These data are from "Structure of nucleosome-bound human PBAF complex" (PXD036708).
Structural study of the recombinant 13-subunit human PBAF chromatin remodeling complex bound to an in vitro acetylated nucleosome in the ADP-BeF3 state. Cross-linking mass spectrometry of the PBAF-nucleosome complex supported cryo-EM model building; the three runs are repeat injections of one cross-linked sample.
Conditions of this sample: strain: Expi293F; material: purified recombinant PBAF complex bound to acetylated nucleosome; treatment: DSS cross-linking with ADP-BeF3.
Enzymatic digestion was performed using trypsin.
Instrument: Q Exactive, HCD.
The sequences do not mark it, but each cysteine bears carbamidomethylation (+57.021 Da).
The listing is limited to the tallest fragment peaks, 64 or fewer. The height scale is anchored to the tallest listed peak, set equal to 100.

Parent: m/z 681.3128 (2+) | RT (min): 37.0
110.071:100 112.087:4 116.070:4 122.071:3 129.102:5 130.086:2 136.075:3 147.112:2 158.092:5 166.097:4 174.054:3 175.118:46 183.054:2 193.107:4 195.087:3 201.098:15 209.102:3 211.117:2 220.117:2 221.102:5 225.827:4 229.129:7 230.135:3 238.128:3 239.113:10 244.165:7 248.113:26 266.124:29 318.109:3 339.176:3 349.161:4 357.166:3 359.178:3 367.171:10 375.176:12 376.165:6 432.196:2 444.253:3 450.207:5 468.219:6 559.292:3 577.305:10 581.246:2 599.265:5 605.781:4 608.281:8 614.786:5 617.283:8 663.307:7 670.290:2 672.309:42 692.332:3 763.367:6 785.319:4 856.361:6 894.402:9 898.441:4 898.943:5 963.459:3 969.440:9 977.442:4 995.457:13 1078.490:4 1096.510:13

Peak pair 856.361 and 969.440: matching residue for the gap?
The gap equals 113.079 and corresponds to leucine or isoleucine (L/I), which has a residue mass of 113.084.

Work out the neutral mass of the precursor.
From (m/z − 1.00728) × 2 we get 1360.611 Da.

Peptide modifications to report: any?
Yes, report dioxidation on W11.

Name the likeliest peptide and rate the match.
GAHTTMADALW[Dioxidation]R (highly likely)

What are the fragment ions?
110.071 -> imm H, 175.118 -> y1, 672.309 -> precursor-H2O 2+, 266.124 -> b3, 248.113 -> b3-H2O, 995.457 -> y8, 1096.510 -> y9, 375.176 -> y2-H2O, 239.113 -> int(HT), 577.305 -> y4, 367.171 -> b4, 969.440 -> b10, 894.402 -> y7, 608.281 -> y10-H2O 2+, 617.283 -> y10 2+, 856.361 -> b9, 468.219 -> b5, 763.367 -> y6, 376.165 -> y2-NH3, 158.092 -> y1-NH3, 221.102 -> int(HT-H2O), 599.265 -> b6, 450.207 -> b5-H2O, 977.442 -> y8-H2O, 112.087 -> imm R-NH3, 1078.490 -> y9-H2O, 349.161 -> b4-H2O, 785.319 -> b8, 692.332 -> y5, 209.102 -> int(AH), 238.128 -> a3, 339.176 -> a4, 318.109 -> int(MAD), 559.292 -> y4-H2O, 670.290 -> b7, 211.117 -> int(HT-CO), 581.246 -> b6-H2O